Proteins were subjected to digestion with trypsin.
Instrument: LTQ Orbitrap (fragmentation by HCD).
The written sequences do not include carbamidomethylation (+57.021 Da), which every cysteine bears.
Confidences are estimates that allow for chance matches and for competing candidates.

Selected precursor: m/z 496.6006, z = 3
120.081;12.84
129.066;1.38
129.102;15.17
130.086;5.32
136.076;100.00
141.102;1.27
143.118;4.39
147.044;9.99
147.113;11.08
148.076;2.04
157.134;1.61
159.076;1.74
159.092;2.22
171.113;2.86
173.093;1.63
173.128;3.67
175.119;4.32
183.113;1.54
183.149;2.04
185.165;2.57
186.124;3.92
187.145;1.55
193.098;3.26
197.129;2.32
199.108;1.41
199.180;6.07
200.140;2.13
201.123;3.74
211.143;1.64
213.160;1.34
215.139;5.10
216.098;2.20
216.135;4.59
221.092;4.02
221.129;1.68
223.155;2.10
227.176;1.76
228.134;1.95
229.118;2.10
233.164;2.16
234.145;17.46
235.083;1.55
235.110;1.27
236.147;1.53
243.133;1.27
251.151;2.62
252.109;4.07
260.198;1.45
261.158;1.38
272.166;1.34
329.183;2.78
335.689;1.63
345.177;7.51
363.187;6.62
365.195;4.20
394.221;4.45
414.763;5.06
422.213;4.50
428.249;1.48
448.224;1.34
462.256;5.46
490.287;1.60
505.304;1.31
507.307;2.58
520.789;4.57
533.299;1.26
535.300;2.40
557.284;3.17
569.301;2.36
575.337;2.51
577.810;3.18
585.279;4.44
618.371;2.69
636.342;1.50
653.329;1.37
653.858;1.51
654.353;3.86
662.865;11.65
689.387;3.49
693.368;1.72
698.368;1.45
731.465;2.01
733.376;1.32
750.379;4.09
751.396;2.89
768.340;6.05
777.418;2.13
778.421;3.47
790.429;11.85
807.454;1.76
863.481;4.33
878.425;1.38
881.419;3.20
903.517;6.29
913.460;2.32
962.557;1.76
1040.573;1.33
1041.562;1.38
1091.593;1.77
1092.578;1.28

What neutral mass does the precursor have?
(m/z − 1.00728) × 3 = 1486.780 Da.

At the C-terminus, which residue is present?
K (lysine).

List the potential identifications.
YGINHITNLVESK, secure

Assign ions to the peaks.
{"147.113": "y1", "234.145": "y2", "363.187": "y3", "462.256": "y4", "575.337": "y5", "689.387": "y6", "790.429": "y7", "903.517": "y8", "1040.573": "y9", "520.789": "y9(2+)", "577.810": "y10(2+)", "662.865": "y12(2+)", "221.092": "b2", "448.224": "b4", "585.279": "b5", "698.368": "b6", "913.460": "b8", "129.102": "y1-H2O", "130.086": "y1-NH3", "216.135": "y2-H2O", "345.177": "y3-H2O", "173.093": "y3-H2O(2+)", "569.301": "y10-NH3(2+)", "653.858": "y12-H2O(2+)", "654.353": "y12-NH3(2+)", "193.098": "a2", "557.284": "a5", "143.118": "int. GI-CO", "171.113": "int. GI", "185.165": "int. LV-CO", "187.145": "int. IT-CO", "197.129": "int. IT-H2O", "200.140": "int. IN-CO", "201.123": "int. VE-CO", "213.160": "int. LV", "215.139": "int. IT", "216.098": "int. TN", "223.155": "int. HI-CO", "228.134": "int. IN", "229.118": "int. VE", "251.151": "int. HI", "252.109": "int. NH", "329.183": "int. ITN", "365.195": "int. INH", "422.213": "int. GINH", "428.249": "int. TNLV", "136.076": "Y immonium"}

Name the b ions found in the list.
b2, b4, b5, b6 and b8.

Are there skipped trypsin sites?
Zero missed sites.

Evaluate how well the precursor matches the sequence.
A theoretical m/z of 496.5999 puts the error at +1.3 ppm.